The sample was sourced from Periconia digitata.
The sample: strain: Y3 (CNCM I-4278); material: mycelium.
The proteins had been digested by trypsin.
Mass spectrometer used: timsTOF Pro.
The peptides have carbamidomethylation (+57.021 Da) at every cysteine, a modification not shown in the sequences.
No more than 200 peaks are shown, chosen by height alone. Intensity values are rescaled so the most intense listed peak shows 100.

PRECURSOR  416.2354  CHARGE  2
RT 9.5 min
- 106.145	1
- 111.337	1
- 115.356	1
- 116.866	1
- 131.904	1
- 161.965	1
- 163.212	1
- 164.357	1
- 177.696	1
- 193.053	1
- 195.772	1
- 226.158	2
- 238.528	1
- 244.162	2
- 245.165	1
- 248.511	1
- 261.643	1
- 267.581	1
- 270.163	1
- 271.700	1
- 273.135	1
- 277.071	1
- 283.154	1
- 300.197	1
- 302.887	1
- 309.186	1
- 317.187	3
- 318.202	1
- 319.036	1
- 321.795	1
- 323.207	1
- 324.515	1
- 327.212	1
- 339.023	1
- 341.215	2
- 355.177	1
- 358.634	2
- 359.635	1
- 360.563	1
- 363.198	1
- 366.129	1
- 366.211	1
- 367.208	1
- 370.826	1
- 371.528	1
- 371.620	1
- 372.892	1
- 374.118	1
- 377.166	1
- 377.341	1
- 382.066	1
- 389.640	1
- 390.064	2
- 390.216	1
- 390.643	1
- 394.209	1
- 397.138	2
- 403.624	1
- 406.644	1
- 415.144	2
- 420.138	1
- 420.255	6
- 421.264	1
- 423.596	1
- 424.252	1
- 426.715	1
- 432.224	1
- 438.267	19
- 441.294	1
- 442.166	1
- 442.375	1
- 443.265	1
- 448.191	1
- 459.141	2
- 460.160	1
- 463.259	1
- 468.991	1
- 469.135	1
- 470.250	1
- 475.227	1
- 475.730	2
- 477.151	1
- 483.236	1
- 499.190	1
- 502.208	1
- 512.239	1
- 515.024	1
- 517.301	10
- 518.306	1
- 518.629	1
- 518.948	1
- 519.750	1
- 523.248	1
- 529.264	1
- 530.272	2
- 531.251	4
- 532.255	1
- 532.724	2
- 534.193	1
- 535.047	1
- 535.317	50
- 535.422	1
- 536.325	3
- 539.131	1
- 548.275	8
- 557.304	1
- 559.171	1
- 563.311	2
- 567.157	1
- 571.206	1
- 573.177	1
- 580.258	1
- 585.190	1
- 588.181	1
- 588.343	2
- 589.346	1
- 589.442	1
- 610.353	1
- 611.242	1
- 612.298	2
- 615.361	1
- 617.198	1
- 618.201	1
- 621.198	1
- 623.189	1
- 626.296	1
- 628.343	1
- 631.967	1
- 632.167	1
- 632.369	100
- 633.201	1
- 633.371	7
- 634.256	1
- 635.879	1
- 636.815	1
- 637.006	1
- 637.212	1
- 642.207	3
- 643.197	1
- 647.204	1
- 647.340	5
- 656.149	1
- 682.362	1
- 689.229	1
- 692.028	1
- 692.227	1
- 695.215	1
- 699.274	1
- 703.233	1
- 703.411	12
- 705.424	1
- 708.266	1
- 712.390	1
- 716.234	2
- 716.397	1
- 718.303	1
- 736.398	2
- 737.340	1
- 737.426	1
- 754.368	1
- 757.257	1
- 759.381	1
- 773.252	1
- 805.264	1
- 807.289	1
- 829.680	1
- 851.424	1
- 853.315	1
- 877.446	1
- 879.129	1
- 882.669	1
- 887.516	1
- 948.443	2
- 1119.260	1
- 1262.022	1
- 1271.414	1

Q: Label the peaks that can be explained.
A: 244.162 y2 +KP, 341.215 y3 +P, 438.267 y4 +P, 535.317 y5 +P, 632.369 y6 +P, 703.411 y7 +A, 394.209 b5, 716.397 b8 +PPK, 323.207 y3-H2O, 420.255 y4-H2O, 366.211 a5, 363.198 internal APPP, 245.165 y2 iso1, 536.325 y5 iso1, 633.371 y6 iso1

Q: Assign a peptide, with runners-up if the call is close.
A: GAAPPPPKP
Probability correct: 0.99

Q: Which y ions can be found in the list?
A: y2, y3, y4, y5, y6 and y7.